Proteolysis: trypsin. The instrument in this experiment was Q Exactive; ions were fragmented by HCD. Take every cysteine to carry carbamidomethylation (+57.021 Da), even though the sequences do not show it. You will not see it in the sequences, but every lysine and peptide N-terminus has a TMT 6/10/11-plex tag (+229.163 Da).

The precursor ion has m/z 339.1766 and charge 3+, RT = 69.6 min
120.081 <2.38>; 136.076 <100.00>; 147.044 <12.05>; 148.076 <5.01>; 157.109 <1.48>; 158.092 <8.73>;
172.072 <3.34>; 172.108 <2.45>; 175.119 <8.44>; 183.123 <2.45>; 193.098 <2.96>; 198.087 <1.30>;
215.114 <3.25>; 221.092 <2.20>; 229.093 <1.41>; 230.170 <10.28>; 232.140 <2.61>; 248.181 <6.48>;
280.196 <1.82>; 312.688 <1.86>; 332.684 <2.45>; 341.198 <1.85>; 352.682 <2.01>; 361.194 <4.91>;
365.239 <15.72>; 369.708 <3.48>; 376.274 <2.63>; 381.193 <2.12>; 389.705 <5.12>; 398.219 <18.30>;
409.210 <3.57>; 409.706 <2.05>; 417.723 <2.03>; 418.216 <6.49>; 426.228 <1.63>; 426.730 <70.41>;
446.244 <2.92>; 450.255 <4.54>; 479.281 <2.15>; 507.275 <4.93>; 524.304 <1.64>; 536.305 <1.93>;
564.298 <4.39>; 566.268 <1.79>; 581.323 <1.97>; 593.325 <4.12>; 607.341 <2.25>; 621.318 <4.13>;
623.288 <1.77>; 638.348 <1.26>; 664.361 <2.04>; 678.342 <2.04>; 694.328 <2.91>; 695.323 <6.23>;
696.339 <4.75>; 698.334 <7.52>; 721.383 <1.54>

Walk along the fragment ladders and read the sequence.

The precursor appears at m/z 339.1766 with charge 3+; its neutral mass is 1014.508 Da.

With water plus a proton (19.018) as the starting point, the y ladder from the C-terminus reads:
y1 175.119: +156.101 = R
y2 232.140: +57.021 = G
y? 566.268: +334.128 = a stretch of undetermined residues
y? 623.288: +57.020 = G
What remains between the final y ion and the whole peptide (MH+)? 392.23 = Y with the terminal +229.16

From a start of one proton (1.007), the b ions read from the N-terminal end:
b2 450.255: +449.248 = perhaps G + Y, after taking off the terminal +229.16 (order unknown)
b3 507.275: +57.020 = G
b4 564.298: +57.023 = G
b5 621.318: +57.020 = G
Step from the final b ion to the whole peptide (MH+ - H2O): 376.19 = a stretch of undetermined residues

Joining the ladders at b 621.318 and y 232.140: 163.06 = Y

Calculated mass 1014.509 Da; matched peptide YGGGGYGR.

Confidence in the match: 99%
Peak labels:
* 136.08 = imm. Y
* 365.24 = a_1
* 230.17 = whole tag
* 158.09 = y_1-NH3
* 175.12 = y_1
* 507.28 = b_3
* 450.26 = b_2
* 564.30 = b_4
* 621.32 = b_5
* 593.33 = a_5
* 172.07 = int GGG
* 215.11 = y_2-NH3
* 193.10 = int GY-CO
* 232.14 = y_2
* 221.09 = int GY
* 479.28 = a_3
* 536.31 = a_4
* 566.27 = y_6
* 623.29 = y_7
* 157.11 = y_1-H2O
* 229.09 = int GGGG